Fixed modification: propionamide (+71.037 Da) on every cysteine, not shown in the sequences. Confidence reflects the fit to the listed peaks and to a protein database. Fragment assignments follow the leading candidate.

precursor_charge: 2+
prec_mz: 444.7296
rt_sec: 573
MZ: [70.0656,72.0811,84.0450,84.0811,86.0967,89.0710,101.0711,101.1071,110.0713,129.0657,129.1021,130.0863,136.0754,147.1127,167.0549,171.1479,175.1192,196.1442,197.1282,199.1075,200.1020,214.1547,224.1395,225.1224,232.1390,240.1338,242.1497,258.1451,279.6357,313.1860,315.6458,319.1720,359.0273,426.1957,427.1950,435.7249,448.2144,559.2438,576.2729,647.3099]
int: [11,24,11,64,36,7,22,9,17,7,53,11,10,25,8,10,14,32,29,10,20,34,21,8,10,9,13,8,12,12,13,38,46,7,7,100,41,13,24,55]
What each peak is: 175.1192: y1 +R, 232.1390: y2 +G, 319.1720: y3 +S, 448.2144: y4 +E, 576.2729: y5 +Q, 647.3099: y6 +A, 242.1497: b2 +QL, 313.1860: b3 +A, 559.2438: y5-17, 279.6357: y5-18^2, 315.6458: y6-17^2, 224.1395: b2-18, 225.1224: b2-17, 101.0711: a1, 214.1547: a2, 435.7249: parent-18^2, 200.1020: internal-AQ, 84.0450: Imm-E-18, 86.0967: Imm-L/I
Match: QLAQESGR (99%)
Monoisotopic mass: 887.4461 Da; Share of listed intensity explained: 55%; Bond coverage: 6 of 7; Protein match: Isocitrate dehydrogenase [NAD] subunit gamma, mitochondrial (IDH3G, Q58CP0); Organism: Bos taurus; Precursor neutral mass: 887.445 Da; Peptide ends: one end was not made by the enzyme; Order not fixed by the main ion series: Q1-L2

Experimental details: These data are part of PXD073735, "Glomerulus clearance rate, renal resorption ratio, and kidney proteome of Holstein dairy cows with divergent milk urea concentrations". The sample under study is from Bos taurus. Sample conditions: strain: German Holstein; material: kidney cortex and medulla; medium: total mixed ration, 15% crude protein. Protein cleavage by trypsin. Acquired on Q Exactive HF.